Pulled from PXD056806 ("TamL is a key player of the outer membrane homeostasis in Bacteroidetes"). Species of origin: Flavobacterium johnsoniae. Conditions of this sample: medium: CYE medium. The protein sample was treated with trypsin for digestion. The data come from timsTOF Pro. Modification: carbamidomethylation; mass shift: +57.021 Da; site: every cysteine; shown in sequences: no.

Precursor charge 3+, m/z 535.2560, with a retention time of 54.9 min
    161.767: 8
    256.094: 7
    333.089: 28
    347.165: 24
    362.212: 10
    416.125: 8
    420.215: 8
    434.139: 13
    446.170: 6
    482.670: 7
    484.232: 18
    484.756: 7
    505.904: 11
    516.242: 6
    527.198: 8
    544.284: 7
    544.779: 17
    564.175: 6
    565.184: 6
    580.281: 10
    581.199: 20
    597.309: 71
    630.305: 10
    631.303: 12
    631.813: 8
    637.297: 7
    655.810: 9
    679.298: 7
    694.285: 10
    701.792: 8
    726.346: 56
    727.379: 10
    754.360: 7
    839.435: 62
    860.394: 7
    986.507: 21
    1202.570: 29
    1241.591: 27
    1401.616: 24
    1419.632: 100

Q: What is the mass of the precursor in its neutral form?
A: The m/z less the proton mass (1.00728), all multiplied by 3, is 1602.746 Da.

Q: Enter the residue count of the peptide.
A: Peptide length = 14 residues.

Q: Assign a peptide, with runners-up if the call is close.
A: AICGDTFLELHGDR
Reliability: confident, 99%
Could also be: n/a

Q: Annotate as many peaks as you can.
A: {"y12": 1419.63, "y5": 597.31, "y7": 839.44, "y6": 726.35, "y10": 1202.57, "int CGD": 333.09, "y11-H2O": 1241.59, "y12-H2O": 1401.62, "y3": 347.17, "y8": 986.51, "y4": 484.23, "y5-NH3": 580.28, "y11²⁺": 630.31, "y7²⁺": 420.22, "y8-H2O²⁺": 484.76, "y9²⁺": 544.28, "b8-H2O": 860.39, "int ICGD": 446.17}

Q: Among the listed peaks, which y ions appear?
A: y3, y4, y5, y6, y7, y8, y9, y10, y11 and y12.

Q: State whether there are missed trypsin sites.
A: There are none.